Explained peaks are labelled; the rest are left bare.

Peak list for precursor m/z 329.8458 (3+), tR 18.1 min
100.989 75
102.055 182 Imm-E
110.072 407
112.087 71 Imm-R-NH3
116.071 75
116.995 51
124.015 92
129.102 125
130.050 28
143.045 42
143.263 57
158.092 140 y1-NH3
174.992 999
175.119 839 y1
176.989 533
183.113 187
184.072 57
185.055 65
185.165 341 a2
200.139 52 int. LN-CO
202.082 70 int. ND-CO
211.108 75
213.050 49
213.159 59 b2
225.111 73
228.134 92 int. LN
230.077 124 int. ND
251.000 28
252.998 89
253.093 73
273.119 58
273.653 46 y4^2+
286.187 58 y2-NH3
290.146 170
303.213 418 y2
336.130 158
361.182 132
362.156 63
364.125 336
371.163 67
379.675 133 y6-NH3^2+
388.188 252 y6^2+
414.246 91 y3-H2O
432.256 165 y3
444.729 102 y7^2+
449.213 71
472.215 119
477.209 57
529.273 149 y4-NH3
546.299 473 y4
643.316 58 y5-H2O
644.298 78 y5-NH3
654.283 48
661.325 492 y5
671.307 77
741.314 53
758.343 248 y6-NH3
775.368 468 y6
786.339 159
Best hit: VLNDNEKR (0.99)
PTMs: none; Molecular formula: C40H70N14O15; Monoisotopic mass: 986.5145 Da; Intensity explained: 52%; Bonds covered: 7 of 7; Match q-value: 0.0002; Neutral mass: 986.516 Da; Residues the ladder does not order: none

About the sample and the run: The biological source of the sample is Synechococcus elongatus PCC 7942 = FACHB-805. Sample details: strain: PCC 7942; material: isolated thylakoid membranes; genotype: wild type; medium: BG11; treatment: growth light (40 µmol photons m-2 s-1); time: 14 days. The proteins underwent trypsin digestion. Mass spectrometer: Q Exactive.